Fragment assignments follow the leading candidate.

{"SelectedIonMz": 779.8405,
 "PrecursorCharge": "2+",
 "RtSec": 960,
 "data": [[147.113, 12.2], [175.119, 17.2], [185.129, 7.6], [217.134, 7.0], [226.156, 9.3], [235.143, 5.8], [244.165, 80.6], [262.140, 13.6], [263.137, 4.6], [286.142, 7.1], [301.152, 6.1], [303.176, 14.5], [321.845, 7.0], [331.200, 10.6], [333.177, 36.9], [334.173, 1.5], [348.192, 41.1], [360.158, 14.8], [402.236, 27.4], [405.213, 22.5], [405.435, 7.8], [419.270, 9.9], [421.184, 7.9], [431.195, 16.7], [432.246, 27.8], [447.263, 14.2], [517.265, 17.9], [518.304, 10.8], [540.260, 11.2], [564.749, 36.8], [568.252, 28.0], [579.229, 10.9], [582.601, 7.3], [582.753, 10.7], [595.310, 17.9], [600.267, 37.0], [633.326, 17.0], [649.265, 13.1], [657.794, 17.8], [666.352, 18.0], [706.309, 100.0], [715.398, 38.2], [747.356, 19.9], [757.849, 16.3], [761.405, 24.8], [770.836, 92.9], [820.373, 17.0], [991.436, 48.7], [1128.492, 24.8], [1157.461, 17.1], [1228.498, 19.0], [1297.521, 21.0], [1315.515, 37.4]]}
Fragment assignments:
706.309,y14++
770.836,precursor-H2O++
244.165,y2
991.436,y10
1315.515,b13
600.267,y12++
564.749,y11++
568.252,b5
402.236,y4
1128.492,y11
1297.521,b13-H2O
1228.498,b12
517.265,y5
657.794,y13++
1157.461,b11
820.373,y8
431.195,b4
360.158,b3
649.265,b13-H2O++
147.113,y1
540.260,a5
579.229,b11++
331.200,y3
226.156,y2-H2O
421.184,int PDAH
217.134,a2
Putative peptide: FPDAHGNSTDDASPK
Confidence: secure
Modifications: none | Theoretical neutral mass: 1557.6696 Da | Mass error: -2.0 ppm | Matched intensity: 63% | Neutral mass: 1557.666 Da | Residues whose order the peaks leave open: G6-N7, S8-D10

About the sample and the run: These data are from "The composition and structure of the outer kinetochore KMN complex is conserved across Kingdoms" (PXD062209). The origin of the sample is Arabidopsis thaliana. Sample details: material: cell suspension culture; extract: GSrhino affinity purification, on-bead digest. The digest was prepared with trypsin. MS/MS acquired on Q Exactive.